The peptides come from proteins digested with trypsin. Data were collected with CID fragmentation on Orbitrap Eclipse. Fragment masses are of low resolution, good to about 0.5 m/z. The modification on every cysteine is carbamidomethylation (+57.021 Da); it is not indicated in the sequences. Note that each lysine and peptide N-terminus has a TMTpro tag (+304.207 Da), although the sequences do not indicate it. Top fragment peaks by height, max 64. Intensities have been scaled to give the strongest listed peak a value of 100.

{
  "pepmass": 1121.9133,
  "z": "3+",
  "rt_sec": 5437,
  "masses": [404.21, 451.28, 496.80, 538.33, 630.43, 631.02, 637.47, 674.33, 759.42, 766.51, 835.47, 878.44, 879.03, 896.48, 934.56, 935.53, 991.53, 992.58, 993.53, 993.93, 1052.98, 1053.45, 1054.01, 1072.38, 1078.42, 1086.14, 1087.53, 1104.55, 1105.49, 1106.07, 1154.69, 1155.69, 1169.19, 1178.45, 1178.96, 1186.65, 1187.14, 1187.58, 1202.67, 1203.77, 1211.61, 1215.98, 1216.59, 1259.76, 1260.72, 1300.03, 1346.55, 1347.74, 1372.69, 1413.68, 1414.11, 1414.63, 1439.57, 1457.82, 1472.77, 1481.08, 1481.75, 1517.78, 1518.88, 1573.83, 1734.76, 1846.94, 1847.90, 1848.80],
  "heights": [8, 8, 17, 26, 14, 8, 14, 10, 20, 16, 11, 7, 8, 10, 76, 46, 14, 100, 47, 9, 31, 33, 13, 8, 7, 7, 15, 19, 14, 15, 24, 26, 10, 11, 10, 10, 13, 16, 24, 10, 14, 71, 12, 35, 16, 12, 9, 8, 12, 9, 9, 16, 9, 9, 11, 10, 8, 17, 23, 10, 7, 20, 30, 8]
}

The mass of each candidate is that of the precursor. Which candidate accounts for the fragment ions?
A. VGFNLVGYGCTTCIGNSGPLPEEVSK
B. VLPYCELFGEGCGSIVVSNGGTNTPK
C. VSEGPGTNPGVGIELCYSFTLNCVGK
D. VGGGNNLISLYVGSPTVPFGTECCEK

Candidate A, VGFNLVGYGCTTCIGNSGPLPEEVSK. Matches among the b and y ions: 26 for A, 3 for B, 6 for C and 4 for D.

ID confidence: 99%
Explained peaks: {"404.21": "b1", "451.28": "y1", "538.33": "y2", "630.43": "y9^2+", "637.47": "y3", "759.42": "y12^2+", "766.51": "y4", "835.47": "b5", "878.44": "y5-NH3", "934.56": "b6", "935.53": "b6 13C", "991.53": "b7", "992.58": "y6", "993.53": "y6 13C", "1053.45": "b17^2+", "1154.69": "b8", "1186.65": "b20^2+", "1202.67": "y8", "1203.77": "y8 13C", "1211.61": "b9", "1215.98": "y20^2+", "1259.76": "y9", "1260.72": "y9 13C", "1300.03": "b22^2+", "1414.11": "b24^2+", "1472.77": "b11", "1481.08": "y25^2+", "1517.78": "y12", "1573.83": "b12", "1846.94": "b14"}